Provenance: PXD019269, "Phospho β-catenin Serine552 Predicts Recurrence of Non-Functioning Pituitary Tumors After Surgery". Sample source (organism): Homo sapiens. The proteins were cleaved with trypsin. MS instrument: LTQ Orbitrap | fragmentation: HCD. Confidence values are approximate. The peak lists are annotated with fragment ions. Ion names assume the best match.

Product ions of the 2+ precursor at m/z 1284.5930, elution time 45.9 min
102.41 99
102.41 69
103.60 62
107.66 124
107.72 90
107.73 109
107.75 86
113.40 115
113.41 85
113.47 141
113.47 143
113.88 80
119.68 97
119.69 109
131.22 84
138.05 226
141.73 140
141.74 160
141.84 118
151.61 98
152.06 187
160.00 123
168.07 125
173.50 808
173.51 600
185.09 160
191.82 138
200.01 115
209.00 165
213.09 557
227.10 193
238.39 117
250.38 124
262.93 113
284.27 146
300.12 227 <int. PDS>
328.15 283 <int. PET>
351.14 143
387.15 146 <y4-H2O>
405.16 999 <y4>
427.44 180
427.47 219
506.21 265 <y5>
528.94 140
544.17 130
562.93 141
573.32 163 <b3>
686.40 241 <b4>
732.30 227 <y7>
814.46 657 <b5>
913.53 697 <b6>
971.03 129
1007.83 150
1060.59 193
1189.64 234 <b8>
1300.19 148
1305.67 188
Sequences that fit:
1. [TMT6plex]-QSQIQVFEDGADTTSPETPDSS | 0.90
Molecular formula: C104[13C]4H167N26[15N]O45; Error: +0.0 ppm; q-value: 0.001; From protein: Dynactin subunit 1 (DCTN1, Q14203); Precursor neutral mass: 2567.171 Da; Residues the ladder does not order: Q1-Q3, F7-E8, D9-S15, P16-E17, P19-S22